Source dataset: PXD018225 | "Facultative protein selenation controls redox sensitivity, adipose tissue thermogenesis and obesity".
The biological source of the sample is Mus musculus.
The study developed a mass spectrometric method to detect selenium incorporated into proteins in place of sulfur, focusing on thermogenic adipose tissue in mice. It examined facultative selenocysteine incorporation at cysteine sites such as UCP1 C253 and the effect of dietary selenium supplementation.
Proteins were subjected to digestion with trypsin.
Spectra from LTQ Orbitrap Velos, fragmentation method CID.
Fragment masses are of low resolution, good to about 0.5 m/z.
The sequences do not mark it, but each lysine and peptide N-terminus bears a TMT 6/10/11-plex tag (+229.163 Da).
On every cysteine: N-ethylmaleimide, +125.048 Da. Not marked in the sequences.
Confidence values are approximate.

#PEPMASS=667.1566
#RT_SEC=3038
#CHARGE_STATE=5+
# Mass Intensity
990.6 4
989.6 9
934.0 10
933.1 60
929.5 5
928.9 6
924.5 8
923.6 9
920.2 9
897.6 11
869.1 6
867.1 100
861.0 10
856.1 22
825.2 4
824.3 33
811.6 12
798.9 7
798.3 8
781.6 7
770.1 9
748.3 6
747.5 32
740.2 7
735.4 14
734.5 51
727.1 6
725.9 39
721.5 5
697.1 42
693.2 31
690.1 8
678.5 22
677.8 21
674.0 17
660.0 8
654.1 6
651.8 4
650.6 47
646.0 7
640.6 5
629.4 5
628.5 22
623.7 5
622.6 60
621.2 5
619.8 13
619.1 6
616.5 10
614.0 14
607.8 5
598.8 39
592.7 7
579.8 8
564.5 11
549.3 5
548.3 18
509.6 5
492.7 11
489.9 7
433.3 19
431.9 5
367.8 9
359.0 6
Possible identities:
1) KTETVCTFQDGALVQHQQWDGK - 0.99
PTMs: only the fixed ones
Formula: C139[13C]12H234N35[15N]3O44S
Theoretical neutral mass: 3330.7275 Da
Mass error: +5.7 ppm
Matched intensity: 49%
Bond coverage: 12 of 21
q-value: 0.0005
Order not shown by the fragments: K1-T7, D10-G11, H16-Q17, G21-K22
Marked peaks: y4²⁺ = 367.8 | y2 = 433.3 | y3 = 548.3 | y3+i = 549.3 | y7²⁺ = 564.5 | y14³⁺ = 614.0 | y8²⁺ = 628.5 | b7²⁺ = 674.0 | y9²⁺ = 677.8 | y4 = 734.5 | y4+i = 735.4 | b8²⁺ = 747.5 | y11²⁺ = 770.1 | b9²⁺ = 811.6 | b17³⁺ = 824.3 | y13²⁺ = 856.1 | b18³⁺ = 867.1 | b11²⁺ = 897.6 | y14²⁺ = 920.2 | b12²⁺ = 933.1 | b13²⁺ or a5 = 989.6